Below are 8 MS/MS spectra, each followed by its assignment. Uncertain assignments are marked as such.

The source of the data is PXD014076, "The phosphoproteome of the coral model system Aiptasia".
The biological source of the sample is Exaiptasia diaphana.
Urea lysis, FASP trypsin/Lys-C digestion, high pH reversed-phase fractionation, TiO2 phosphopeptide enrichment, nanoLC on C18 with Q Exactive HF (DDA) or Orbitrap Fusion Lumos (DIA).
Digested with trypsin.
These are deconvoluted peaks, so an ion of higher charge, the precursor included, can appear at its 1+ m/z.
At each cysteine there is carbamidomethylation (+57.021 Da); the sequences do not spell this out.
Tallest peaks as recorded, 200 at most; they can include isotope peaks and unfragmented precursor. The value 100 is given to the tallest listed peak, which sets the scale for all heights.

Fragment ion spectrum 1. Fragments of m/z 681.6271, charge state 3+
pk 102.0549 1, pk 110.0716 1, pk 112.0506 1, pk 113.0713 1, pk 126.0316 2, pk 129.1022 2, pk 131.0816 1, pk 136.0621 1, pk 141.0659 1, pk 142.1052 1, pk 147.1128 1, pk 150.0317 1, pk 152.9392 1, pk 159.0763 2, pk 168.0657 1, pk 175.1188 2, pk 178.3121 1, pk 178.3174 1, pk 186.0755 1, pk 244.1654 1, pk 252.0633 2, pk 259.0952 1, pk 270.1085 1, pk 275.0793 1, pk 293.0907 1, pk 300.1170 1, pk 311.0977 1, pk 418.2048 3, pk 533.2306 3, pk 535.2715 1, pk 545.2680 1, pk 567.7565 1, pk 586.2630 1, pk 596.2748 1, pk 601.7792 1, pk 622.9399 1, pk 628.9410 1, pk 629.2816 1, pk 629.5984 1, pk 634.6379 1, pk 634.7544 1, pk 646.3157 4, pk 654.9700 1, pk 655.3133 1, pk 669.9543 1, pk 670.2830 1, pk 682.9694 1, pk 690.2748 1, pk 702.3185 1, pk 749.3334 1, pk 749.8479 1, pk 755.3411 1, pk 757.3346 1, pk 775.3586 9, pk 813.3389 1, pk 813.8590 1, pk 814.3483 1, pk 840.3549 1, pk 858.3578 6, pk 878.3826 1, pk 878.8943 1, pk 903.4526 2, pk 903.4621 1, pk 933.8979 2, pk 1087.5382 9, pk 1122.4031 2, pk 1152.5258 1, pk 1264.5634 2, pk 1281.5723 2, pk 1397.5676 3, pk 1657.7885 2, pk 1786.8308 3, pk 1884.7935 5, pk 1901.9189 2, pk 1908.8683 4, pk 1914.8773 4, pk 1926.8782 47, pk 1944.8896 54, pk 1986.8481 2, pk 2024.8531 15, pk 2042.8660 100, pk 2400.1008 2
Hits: {"GTEEERSS(+79.97)PSKEIDQDR": "80%", "GTEEERS(+79.97)SPSKEIDQDR": "15%"}
Matched peaks (top candidate):
102.0549  E immonium
131.0816  a2
141.0659  b2-H2O
159.0763  b2
175.1188  y1
270.1085  b3-H2O
418.2048  y3
533.2306  y4
535.2715  y9-H2O²⁺
628.9410  y15³⁺
646.3157  y5
690.2748  b12-H2O²⁺
749.3334  y12²⁺
775.3586  y6
813.3389  b14²⁺
813.8590  y13²⁺
858.3578  b8-H3PO4
878.3826  y14²⁺
903.4526  y7
933.8979  y15-H2O²⁺
1087.5382  y9
1122.4031  b10-H2O
1397.5676  b12
1657.7885  y14-H3PO4
1786.8308  y15-H3PO4
1884.7935  y15
2042.8660  precursor

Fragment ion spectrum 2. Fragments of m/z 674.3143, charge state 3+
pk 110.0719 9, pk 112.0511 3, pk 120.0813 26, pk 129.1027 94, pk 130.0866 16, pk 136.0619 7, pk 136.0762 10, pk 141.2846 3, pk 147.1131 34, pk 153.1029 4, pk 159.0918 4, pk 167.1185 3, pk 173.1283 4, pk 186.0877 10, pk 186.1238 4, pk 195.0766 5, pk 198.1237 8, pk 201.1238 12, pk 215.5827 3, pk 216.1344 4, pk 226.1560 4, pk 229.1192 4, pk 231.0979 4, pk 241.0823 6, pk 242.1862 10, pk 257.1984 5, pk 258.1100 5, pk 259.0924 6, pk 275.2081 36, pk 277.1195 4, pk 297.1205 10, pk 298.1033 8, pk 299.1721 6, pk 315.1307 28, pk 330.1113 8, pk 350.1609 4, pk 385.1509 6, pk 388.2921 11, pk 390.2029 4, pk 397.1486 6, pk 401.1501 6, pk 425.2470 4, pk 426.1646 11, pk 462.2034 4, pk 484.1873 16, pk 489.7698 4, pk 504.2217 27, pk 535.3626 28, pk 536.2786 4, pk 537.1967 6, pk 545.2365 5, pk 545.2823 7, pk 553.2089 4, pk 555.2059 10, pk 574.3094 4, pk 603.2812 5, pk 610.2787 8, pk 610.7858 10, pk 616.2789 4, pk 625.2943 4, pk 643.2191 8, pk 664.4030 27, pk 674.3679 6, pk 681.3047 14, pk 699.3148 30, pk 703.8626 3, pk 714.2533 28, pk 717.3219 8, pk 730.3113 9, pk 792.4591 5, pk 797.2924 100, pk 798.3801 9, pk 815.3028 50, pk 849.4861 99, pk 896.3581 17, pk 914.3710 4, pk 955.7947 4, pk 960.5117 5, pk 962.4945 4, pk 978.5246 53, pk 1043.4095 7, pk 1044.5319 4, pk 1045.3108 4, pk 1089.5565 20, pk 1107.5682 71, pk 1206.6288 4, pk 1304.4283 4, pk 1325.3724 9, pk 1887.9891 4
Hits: {"KST(+79.97)MDATVEEGQEFIKK": "65%", "KS(+79.97)TMDATVEEGQEFIKK": "35%"}
Matched peaks (top candidate):
120.0813  F immonium
129.1027  y1-H2O
130.0866  y1-NH3
147.1131  y1
173.1283  int(TV-CO)
186.0877  int(GQ)
198.1237  b2-H2O
201.1238  int(TV)
216.1344  b2
229.1192  int(VE)
231.0979  int(EE-CO)
241.0823  int(EE-H2O)
242.1862  int(IK)
257.1984  y2-H2O
258.1100  int(QE)
259.0924  int(EE)
275.2081  y2
277.1195  int(EF)
297.1205  int(EGQ-H2O)
299.1721  b3-H3PO4
315.1307  int(EGQ)
388.2921  y3
390.2029  int(EFI)
397.1486  b3
425.2470  y7²⁺
489.7698  y8²⁺
535.3626  y4
545.2365  b5-H3PO4
545.2823  y9-H2O²⁺
616.2789  b6-H3PO4
643.2191  b5
664.4030  y5
714.2533  b6
717.3219  b7-H3PO4
792.4591  y6
797.2924  b7-H2O
815.3028  b7
849.4861  y7
896.3581  b8-H2O
914.3710  b8
960.5117  y8-H2O
978.5246  y8
1043.4095  b9
1089.5565  y9-H2O
1107.5682  y9
1206.6288  y10

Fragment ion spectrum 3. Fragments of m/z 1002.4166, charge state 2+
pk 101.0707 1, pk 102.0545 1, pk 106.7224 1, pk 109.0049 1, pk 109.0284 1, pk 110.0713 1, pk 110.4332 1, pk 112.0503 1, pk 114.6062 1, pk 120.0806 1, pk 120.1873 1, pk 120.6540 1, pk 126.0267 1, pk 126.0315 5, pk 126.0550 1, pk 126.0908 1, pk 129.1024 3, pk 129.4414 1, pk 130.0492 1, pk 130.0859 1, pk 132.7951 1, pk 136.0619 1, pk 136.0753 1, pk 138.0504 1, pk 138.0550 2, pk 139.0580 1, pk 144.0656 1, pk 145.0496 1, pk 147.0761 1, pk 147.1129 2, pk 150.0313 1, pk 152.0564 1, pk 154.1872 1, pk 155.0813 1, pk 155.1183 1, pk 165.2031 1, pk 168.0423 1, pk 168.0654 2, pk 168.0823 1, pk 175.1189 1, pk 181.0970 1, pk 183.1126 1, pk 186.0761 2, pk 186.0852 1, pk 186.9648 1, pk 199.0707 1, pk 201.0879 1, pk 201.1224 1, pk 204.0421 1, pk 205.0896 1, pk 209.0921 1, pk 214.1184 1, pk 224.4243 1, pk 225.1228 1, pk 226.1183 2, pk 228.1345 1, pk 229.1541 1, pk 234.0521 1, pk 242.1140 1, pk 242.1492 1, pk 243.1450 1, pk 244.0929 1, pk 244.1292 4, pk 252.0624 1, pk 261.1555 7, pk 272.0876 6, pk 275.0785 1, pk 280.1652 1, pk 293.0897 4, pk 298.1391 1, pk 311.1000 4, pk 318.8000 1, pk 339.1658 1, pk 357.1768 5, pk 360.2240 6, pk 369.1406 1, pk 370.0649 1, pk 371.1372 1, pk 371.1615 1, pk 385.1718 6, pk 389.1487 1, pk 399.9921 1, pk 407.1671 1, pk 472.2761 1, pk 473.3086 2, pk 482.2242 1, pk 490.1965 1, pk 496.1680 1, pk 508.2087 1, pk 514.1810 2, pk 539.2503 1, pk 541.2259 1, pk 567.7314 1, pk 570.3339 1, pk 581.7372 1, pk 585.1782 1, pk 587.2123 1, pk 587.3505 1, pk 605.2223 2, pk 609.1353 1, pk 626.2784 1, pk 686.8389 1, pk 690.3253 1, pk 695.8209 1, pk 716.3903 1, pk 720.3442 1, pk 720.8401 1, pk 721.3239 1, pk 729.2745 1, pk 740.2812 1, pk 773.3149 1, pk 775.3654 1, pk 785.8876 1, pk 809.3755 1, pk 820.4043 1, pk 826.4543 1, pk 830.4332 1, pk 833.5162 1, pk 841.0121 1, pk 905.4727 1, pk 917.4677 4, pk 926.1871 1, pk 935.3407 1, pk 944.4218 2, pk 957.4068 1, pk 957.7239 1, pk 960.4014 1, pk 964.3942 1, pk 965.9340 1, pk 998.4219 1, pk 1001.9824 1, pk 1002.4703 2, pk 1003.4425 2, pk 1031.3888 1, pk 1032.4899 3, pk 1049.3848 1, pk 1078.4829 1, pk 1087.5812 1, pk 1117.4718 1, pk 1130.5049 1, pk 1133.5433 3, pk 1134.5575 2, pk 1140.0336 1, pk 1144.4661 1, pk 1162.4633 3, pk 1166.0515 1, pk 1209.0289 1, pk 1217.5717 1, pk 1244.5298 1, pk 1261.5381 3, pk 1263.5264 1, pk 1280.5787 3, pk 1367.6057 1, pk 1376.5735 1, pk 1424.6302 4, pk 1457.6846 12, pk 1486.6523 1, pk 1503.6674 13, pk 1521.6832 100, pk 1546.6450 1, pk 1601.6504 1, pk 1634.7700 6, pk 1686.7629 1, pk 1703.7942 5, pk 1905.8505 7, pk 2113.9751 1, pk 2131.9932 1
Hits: {"SDS(+79.97)LPGSM(+15.99)TDSNENIVNK": "75%", "S(+79.97)DSLPGSM(+15.99)TDSNENIVNK": "20%"}
Matched peaks (top candidate):
102.0545  E immonium
129.1024  y1-H2O
130.0859  y1-NH3
147.1129  y1
155.0813  int(PG)
214.1184  int(VN)
228.1345  int(NI)
242.1140  int(PGS)
243.1450  y2-H2O
244.0929  int(NE)
244.1292  y2-NH3
261.1555  y2
272.0876  b3-H3PO4
339.1658  int(ENI-H2O)
357.1768  int(ENI)
360.2240  y3
370.0649  b3
385.1718  b4-H3PO4
389.1487  int(PGSM(+15.99))
473.3086  y4
482.2242  b5-H3PO4
490.1965  int(PGSM(+15.99)T)
539.2503  b6-H3PO4
587.3505  y5
605.2223  int(PGSM(+15.99)TD)
626.2784  b7-H3PO4
716.3903  y6
773.3149  b8-H3PO4
809.3755  y15-NH3²⁺
830.4332  y7
917.4677  y8
1032.4899  y9
1133.5433  y10
1280.5787  y11
1367.6057  y12
1424.6302  y13
1457.6846  y14-CH4SO
1503.6674  y14-H2O
1521.6832  y14
1546.6450  b15-H3PO4
1634.7700  y15
1703.7942  y16-H3PO4

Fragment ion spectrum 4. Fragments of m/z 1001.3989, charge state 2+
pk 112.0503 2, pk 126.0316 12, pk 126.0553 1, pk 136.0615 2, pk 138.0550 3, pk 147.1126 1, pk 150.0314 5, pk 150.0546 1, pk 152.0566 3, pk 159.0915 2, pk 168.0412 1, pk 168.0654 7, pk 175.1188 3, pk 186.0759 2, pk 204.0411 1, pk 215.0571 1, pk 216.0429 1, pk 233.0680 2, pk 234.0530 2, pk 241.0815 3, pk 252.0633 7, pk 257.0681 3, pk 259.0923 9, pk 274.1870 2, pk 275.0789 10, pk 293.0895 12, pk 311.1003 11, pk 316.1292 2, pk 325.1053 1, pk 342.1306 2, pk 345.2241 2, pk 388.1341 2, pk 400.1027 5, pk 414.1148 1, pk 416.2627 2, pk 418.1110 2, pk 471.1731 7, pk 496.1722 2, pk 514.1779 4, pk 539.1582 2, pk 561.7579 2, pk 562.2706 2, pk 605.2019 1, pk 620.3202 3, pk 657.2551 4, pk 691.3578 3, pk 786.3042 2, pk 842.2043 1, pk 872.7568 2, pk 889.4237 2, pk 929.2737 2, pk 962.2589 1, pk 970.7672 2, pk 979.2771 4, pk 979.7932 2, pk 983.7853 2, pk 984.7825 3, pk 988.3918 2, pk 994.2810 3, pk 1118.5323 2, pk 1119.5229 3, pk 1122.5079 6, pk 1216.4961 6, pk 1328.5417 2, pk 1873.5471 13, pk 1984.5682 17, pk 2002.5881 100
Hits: {"(-17.03)-QTEEWETQS(+79.97)EAGM(+15.99)AAVR": "80%", "(-17.03)-QTEEWET(+79.97)QSEAGM(+15.99)AAVR": "10%"}
Matched peaks (top candidate):
159.0915  W immonium
175.1188  y1
274.1870  y2
325.1053  b3-NH3
342.1306  b3
345.2241  y3
416.2627  y4
471.1731  b4
620.3202  y6
657.2551  b5
691.3578  y7
786.3042  b6
889.4237  y9-H3PO4
1118.5323  y11-H3PO4
1216.4961  y11
1328.5417  y12-NH3

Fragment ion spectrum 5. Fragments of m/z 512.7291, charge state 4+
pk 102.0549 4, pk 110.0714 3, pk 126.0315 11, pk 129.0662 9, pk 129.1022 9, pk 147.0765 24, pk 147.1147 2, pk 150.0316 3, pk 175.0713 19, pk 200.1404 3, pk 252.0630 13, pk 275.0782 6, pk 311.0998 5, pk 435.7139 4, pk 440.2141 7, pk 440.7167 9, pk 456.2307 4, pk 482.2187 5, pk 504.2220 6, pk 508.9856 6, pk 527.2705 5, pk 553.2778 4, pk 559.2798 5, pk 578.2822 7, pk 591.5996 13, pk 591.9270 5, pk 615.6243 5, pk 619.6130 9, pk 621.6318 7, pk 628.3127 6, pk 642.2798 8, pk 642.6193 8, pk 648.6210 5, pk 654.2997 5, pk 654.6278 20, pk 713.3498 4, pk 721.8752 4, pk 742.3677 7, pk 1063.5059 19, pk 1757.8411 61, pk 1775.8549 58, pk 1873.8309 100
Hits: {"SSTTRPSTS(+79.97)PSHNTASHGR": "60%", "SSTTRPS(+79.97)TSPSHNTASHGR": "15%", "SSTT(+79.97)RPSTSPSHNTASHGR": "5%", "SSTTRPST(+79.97)SPSHNTASHGR": "5%"}
Matched peaks (top candidate):
110.0714  H immonium
147.0765  a2
175.0713  b2
440.2141  y8²⁺
456.2307  y4
527.2705  y5
591.5996  y16³⁺
628.3127  y6
654.2997  y18³⁺
742.3677  y7
1063.5059  y10
1775.8549  y17-H3PO4
1873.8309  y17

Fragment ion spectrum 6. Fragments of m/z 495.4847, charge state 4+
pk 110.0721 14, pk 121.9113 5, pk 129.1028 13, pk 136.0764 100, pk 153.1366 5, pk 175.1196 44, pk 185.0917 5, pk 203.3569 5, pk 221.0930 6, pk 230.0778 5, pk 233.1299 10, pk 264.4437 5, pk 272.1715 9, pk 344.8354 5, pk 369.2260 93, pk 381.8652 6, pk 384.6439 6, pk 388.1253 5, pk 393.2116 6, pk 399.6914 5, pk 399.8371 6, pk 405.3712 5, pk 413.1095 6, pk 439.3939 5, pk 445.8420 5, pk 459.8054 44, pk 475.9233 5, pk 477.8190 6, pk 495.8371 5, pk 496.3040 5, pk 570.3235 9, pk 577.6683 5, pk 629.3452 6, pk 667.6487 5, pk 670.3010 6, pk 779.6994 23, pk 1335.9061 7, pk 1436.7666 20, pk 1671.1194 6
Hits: {"YGSHDS(+79.97)LPRKEPYPPR": "65%", "YGS(+79.97)HDSLPRKEPYPPR": "25%"}
Matched peaks (top candidate):
110.0721  H immonium
136.0764  Y immonium
175.1196  y1
221.0930  b2
272.1715  y2
369.2260  y3
570.3235  y9²⁺
629.3452  y5
1436.7666  y12-H3PO4

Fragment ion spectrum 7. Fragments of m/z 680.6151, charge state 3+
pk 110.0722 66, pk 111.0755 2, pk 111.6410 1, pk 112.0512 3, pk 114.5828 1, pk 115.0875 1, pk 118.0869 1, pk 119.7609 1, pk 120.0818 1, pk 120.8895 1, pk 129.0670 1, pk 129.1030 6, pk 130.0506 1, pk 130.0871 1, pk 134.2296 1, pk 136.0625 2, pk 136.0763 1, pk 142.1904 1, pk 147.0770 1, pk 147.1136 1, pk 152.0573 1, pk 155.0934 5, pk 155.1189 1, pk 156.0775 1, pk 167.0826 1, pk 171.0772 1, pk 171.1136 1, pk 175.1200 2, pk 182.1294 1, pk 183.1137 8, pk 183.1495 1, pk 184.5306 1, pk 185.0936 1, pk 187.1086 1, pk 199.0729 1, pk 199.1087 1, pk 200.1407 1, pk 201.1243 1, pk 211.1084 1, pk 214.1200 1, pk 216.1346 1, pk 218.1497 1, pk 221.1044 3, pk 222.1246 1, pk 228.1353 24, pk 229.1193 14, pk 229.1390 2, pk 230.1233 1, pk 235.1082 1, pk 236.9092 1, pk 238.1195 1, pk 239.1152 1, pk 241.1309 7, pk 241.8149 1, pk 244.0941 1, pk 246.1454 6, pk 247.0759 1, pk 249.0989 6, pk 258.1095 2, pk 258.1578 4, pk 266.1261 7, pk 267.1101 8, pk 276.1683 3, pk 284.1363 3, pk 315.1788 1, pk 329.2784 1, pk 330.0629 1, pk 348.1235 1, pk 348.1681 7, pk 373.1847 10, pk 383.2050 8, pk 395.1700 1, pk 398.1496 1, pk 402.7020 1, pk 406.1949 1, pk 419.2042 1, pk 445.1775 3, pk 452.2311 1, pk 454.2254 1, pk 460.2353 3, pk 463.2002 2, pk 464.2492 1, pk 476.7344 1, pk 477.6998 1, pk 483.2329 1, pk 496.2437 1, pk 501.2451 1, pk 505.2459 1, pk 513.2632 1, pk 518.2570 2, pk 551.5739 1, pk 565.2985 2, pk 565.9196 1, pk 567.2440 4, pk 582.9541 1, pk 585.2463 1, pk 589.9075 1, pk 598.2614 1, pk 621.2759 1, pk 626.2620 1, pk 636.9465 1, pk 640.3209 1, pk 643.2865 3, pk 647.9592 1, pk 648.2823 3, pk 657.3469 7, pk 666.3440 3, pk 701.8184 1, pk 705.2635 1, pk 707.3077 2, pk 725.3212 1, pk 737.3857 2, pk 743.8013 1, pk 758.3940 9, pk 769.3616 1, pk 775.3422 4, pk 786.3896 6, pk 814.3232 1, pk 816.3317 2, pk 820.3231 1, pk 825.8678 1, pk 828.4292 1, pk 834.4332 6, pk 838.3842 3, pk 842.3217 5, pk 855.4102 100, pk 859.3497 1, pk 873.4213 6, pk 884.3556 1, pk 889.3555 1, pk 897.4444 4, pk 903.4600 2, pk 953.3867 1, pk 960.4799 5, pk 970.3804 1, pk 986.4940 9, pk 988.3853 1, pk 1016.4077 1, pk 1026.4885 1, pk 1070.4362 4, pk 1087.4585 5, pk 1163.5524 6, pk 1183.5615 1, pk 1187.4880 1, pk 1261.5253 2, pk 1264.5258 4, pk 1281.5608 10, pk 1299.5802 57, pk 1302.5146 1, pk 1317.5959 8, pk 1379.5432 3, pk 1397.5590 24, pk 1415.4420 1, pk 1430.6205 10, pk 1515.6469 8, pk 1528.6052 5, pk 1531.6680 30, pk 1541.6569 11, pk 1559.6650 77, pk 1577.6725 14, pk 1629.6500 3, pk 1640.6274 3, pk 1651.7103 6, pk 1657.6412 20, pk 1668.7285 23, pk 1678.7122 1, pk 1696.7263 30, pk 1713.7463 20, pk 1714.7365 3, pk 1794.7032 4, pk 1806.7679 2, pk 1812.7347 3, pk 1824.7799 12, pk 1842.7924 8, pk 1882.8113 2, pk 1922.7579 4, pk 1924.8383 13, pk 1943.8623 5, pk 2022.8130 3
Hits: {"TRDAGRES(+79.97)PTMDMEHQV": "90%", "TRDAGRESPT(+79.97)MDMEHQV": "5%"}
Matched peaks (top candidate):
110.0722  H immonium
111.0755  H immonium M+1
118.0869  y1
129.0670  int(AG)
171.1136  int(PT-CO)
199.1087  int(PT)
228.1353  y2-H2O
229.1193  y2-NH3
229.1390  y2-H2O M+1
230.1233  y2-NH3 M+1
239.1152  int(EH-CO)
241.1309  b2-NH3
244.0941  int(DAG)
246.1454  y2
247.0759  int(MD)
249.0989  int(EH-H2O)
258.1578  b2
266.1261  int(HQ)
267.1101  int(EH)
348.1235  int(TMD)
373.1847  b3
383.2050  y3
395.1700  int(EHQ)
398.1496  int(MEH)
445.1775  int(PTMD)
476.7344  b9-H3PO4²⁺
483.2329  b5-H2O
501.2451  b5
567.2440  b10-H2O²⁺
626.2620  y5-NH3
640.3209  b6-NH3
643.2865  y5
647.9592  precursor-H3PO4³⁺
657.3469  b6
705.2635  int(PTMDME)
758.3940  a7
769.3616  b7-NH3
786.3896  b7
820.3231  b14-H2O²⁺
855.4102  b8-H3PO4
889.3555  y7
953.3867  b8
1070.4362  y9-NH3
1087.4585  y9
1264.5258  b11-H2O
1299.5802  b12-H3PO4
1379.5432  b12-H2O
1397.5590  b12
1430.6205  b13-H3PO4
1528.6052  b13
1559.6650  b14-H3PO4
1629.6500  a14
1640.6274  b14-NH3
1657.6412  b14
1696.7263  b15-H3PO4
1794.7032  b15
1824.7799  b16-H3PO4
1922.7579  b16

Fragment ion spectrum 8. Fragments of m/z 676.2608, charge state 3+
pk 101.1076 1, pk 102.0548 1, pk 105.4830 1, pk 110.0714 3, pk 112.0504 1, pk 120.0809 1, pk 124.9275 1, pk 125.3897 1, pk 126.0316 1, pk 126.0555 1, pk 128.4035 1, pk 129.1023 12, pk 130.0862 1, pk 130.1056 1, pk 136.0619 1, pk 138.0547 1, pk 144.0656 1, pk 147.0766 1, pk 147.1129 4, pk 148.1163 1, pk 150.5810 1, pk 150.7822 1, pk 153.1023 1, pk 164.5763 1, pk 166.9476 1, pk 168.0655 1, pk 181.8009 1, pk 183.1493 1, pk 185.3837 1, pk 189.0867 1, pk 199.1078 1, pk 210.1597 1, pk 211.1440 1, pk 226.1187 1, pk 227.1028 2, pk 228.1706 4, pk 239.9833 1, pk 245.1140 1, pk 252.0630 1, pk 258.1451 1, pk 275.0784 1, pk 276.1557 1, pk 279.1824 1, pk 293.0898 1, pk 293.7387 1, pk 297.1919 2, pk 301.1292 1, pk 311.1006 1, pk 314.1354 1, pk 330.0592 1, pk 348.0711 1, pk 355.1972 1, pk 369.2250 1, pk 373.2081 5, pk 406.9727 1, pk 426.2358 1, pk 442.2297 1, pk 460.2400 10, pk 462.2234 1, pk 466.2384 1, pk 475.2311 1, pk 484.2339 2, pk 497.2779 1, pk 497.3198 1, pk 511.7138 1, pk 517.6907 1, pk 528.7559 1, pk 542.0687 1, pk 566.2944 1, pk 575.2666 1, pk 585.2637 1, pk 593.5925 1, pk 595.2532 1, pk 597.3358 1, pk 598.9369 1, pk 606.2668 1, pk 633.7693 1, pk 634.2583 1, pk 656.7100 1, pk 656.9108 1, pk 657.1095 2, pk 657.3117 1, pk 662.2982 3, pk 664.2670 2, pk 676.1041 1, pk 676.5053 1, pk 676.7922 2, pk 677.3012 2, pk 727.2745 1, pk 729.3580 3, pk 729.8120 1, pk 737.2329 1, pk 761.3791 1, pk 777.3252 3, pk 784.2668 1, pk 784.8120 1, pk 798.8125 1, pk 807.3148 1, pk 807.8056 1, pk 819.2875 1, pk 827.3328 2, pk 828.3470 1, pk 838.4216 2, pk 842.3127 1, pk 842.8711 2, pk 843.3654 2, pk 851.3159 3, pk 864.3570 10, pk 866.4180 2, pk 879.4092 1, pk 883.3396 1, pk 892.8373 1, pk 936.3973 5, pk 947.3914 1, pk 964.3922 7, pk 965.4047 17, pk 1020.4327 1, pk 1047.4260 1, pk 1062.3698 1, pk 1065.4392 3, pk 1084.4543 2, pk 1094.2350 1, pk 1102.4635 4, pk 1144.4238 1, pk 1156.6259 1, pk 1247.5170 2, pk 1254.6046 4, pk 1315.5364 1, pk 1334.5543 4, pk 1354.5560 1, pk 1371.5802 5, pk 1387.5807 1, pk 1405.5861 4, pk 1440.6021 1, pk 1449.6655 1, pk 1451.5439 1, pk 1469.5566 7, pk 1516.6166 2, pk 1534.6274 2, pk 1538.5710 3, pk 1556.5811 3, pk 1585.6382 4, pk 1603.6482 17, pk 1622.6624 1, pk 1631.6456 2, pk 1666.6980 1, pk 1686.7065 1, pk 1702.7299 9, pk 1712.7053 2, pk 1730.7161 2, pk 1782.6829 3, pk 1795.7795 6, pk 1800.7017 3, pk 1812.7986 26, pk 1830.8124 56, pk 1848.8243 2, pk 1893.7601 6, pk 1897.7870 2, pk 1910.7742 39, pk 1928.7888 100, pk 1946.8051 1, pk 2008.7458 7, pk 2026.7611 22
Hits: {"KVS(+79.97)EAS(+79.97)YHTSDSDSPEK": "99%"}
Matched peaks:
101.1076  a1
102.0548  E immonium
110.0714  H immonium
129.1023  y1-H2O
130.0862  y1-NH3
130.1056  y1-H2O M+1
147.1129  y1
148.1163  y1 M+1
210.1597  b2-H2O
211.1440  b2-NH3
228.1706  b2
258.1451  y2-H2O
276.1557  y2
297.1919  b3-H3PO4
314.1354  int(SPE)
355.1972  y3-H2O
373.2081  y3
426.2358  b4-H3PO4
442.2297  y4-H2O
460.2400  y4
575.2666  y5
595.2532  b5
634.2583  b11-H3PO4²⁺
662.2982  y6
664.2670  b6-H3PO4
777.3252  y7
784.2668  b13²⁺
807.8056  y14-H2O²⁺
827.3328  b7-H3PO4
851.3159  y15-H3PO4²⁺
864.3570  y8
947.3914  y9-H2O
964.3922  b8-H3PO4
965.4047  y9
1062.3698  b8
1065.4392  b9-H3PO4
1084.4543  y10-H2O
1102.4635  y10
1247.5170  y11-H2O
1334.5543  y12-H3PO4
1405.5861  y13-H3PO4
1469.5566  b13-H3PO4
1534.6274  y14-H3PO4
1556.5811  b14-H3PO4
1782.6829  b16-H3PO4
1800.7017  y16-H3PO4
2026.7611  precursor